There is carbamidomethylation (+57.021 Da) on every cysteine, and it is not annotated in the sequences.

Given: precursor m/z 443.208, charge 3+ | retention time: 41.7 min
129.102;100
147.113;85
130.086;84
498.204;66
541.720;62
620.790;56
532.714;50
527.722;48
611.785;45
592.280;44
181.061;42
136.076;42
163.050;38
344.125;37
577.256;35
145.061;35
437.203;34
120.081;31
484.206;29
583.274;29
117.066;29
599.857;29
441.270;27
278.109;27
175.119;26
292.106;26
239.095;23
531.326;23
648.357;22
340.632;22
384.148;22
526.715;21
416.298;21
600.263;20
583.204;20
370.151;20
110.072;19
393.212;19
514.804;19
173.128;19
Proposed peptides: {"SGSALEPSVESVK and a calcium ion in place of two protons (+37.947 Da), position not fixed by the fragments": 0.40, "other": 0.60}
Annotated peaks: a2 (117.066); y1-H2O (129.102); y1-NH3 (130.086); b2 (145.061); y1 (147.113); parent-H2O^3 (437.203); b6 (583.204); y11-H2O^2 (583.274); y11^2 (592.280); y12-H2O^2 (611.785); y12^2 (620.790); y6 (648.357)

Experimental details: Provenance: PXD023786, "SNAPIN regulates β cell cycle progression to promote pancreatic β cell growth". The analysed material came from Mus musculus. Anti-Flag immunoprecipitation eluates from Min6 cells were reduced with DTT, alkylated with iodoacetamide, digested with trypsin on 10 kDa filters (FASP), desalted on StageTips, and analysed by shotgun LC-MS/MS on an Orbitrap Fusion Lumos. Protein digestion was performed with trypsin. The instrument in this experiment was Orbitrap Fusion Lumos; ions were fragmented by HCD.